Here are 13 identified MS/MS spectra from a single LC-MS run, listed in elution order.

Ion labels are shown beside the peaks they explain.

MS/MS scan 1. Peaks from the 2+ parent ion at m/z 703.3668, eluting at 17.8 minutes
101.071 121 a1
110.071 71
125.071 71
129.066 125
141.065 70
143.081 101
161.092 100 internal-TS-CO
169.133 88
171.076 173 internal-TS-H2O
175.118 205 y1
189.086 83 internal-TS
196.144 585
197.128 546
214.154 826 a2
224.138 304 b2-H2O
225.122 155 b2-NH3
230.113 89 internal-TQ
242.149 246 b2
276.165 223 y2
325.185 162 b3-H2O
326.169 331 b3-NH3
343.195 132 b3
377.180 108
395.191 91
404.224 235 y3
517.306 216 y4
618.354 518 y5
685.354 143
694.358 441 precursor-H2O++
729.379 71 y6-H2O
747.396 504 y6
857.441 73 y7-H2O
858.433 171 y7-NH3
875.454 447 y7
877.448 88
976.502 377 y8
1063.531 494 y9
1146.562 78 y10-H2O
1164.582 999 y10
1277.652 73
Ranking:
1. QLTSTQETLQTR	99%

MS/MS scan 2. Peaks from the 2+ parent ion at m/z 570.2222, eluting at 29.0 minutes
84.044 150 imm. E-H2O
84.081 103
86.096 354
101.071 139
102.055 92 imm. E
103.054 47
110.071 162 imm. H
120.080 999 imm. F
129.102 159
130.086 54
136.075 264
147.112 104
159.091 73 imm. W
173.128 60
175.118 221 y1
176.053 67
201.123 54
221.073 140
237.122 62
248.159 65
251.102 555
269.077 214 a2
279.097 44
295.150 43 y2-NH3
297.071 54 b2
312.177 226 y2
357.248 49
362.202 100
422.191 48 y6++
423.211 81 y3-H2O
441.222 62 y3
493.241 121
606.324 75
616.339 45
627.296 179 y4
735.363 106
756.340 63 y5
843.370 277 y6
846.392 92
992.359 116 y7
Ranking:
1. FC[+45.9877]SEWEHR	90%

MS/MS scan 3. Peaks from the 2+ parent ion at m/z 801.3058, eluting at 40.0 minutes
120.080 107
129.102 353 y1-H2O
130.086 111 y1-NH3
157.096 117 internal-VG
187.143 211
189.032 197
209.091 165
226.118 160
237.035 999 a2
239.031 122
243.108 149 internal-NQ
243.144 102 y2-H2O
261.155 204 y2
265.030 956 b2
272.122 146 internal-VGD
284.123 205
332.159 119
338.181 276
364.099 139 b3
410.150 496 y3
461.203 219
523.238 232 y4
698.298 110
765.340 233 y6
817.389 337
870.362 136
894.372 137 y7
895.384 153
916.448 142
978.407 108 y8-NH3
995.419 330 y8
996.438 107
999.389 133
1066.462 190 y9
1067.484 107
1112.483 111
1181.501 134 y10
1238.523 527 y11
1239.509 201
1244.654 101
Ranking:
1. DC[+45.9877]VGDATENQIC[+45.9877]NK	90%

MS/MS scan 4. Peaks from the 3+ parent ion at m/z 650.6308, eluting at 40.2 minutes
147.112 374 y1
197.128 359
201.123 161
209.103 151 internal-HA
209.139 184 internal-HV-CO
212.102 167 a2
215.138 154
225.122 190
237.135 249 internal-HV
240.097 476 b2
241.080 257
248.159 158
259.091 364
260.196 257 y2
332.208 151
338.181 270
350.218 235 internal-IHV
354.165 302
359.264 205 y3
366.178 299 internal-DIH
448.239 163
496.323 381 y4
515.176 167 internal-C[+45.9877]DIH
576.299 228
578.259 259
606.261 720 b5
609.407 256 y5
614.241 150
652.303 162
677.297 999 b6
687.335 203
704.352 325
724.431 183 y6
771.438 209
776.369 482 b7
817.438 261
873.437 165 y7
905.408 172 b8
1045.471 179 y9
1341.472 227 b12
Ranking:
1. [-17.0265]-QQTQHAVEGDC[+45.9877]DIHVLK	90%

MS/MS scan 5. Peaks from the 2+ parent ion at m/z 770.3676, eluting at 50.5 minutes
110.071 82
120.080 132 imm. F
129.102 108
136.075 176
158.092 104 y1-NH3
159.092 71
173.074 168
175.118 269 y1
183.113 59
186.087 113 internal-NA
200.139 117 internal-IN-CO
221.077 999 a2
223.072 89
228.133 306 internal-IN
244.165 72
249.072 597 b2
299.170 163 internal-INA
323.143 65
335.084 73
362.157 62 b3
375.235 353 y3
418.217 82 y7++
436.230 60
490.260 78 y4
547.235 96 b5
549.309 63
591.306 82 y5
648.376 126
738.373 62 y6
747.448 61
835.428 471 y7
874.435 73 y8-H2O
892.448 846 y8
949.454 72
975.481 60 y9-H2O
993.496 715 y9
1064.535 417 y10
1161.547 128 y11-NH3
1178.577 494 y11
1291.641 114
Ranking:
1. C[+45.9877]VINATGPFTDTVR	90%

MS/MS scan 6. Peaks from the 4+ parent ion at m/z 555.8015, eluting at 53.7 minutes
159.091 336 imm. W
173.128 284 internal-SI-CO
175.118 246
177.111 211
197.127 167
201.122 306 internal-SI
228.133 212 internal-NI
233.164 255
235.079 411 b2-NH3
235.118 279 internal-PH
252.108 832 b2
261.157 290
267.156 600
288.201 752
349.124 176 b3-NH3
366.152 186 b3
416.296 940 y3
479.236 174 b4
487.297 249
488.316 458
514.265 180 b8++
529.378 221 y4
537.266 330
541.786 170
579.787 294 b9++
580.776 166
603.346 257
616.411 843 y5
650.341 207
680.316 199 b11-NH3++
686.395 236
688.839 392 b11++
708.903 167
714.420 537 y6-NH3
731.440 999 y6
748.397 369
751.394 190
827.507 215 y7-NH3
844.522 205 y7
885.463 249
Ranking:
1. NHNIKPHWMFALDSIIRK	99%

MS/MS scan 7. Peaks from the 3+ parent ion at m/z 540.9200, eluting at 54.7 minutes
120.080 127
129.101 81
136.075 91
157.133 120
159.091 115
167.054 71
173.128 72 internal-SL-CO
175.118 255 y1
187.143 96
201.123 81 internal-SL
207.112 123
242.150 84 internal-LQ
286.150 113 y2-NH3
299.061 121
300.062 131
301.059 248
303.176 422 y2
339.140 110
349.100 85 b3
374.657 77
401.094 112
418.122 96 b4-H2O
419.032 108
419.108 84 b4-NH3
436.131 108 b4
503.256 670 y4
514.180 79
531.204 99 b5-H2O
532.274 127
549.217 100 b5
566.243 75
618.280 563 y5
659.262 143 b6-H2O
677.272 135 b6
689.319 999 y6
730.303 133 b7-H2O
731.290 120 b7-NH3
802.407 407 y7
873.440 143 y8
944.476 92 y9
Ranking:
1. QC[+45.9877]ASLQAAIADAEQR	90%

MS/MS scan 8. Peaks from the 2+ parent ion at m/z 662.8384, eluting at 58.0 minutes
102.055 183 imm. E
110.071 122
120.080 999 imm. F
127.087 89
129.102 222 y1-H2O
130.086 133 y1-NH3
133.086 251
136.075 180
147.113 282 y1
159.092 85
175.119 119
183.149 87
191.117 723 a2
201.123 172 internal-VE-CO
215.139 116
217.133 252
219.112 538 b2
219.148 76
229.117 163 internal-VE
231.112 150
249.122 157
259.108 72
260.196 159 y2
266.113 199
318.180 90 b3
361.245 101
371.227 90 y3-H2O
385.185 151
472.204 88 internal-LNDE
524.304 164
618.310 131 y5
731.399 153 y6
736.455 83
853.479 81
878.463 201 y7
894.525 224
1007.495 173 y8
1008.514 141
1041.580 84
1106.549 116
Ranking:
1. AFVEFLNDEIK	90%
Looks chimeric with: EGPFGTLVYTIK/2 at m/z 662.86, with 361.245 = y3 | 524.304 = y4 | 736.455 = y6 | 894.525 = y8

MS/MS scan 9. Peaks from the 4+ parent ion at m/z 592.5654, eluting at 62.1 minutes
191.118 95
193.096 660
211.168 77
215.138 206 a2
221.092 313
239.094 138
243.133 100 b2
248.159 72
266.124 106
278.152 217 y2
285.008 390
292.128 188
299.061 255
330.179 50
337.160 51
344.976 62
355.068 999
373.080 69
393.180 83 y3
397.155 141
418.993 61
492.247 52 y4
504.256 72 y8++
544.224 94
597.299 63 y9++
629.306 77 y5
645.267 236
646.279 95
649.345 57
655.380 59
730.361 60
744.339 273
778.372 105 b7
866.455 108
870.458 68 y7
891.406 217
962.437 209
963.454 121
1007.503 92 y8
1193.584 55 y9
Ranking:
1. LEAQHQALVALWHQLHVDMK	90%

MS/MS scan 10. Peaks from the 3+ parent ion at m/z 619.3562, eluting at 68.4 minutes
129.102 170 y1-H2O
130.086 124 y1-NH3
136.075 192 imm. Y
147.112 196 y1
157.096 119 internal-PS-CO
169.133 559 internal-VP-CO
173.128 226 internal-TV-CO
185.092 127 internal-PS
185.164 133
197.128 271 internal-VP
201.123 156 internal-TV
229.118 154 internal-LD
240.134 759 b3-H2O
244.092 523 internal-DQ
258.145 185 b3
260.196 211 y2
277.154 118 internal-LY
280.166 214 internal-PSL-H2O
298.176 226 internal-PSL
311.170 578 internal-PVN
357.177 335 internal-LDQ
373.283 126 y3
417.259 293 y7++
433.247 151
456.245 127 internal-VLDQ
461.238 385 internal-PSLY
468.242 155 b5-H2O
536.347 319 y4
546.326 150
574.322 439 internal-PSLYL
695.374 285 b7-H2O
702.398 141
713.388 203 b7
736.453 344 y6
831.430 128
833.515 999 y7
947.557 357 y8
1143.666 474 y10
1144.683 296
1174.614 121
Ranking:
1. GTVLDQVPVNPSLYLIK	99%

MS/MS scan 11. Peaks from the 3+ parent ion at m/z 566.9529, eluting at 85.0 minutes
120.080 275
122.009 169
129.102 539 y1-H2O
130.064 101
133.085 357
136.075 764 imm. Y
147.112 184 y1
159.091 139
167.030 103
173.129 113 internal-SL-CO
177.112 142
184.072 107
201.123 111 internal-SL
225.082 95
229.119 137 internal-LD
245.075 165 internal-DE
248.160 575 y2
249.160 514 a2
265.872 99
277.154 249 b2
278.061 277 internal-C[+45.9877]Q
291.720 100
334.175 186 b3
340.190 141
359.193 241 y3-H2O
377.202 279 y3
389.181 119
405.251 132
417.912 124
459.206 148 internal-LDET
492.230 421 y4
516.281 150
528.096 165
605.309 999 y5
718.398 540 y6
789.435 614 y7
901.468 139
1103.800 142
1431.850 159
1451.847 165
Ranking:
1. LYGVSLC[+45.9877]QAILDETK	90%

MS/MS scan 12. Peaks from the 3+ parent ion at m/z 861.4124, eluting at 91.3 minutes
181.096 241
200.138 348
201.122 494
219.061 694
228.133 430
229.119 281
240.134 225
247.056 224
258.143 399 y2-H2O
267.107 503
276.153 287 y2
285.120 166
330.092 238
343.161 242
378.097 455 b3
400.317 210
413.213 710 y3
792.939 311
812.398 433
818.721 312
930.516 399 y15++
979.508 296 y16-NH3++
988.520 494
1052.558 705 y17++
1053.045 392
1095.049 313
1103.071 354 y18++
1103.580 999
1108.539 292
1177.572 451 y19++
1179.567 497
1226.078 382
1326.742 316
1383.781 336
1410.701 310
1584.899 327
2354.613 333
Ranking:
1. MPC[+45.9877]TEDYLSLILNRLC[+45.9877]VLHEK	90%

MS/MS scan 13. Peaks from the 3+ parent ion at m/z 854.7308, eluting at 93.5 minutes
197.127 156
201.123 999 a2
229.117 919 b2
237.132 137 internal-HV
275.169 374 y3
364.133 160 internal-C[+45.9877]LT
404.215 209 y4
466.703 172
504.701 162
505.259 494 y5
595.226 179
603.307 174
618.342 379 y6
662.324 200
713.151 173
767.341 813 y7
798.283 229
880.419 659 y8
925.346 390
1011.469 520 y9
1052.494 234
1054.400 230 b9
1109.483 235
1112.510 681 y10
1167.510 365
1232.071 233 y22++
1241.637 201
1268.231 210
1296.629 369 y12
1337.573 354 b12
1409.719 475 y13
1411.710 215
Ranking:
1. VEEEDDAEHVLALTMLC[+45.9877]LTEGAK	90%

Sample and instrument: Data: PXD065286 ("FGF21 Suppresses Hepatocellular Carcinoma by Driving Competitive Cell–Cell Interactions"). The biological source of the sample is Canis lupus familiaris. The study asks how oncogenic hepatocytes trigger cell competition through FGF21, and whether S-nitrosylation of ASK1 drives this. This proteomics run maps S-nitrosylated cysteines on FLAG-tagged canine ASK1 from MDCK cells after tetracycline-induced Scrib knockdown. Recorded for this sample: strain: MDCK; material: cells; genotype: FLAG-tagged ASK1 stable expression with tetracycline-inducible Scrib shRNA; extract: biotin switch, anti-FLAG immunoprecipitation of ASK1, trypsin digest. The digestion used trypsin. These spectra were measured on Q Exactive.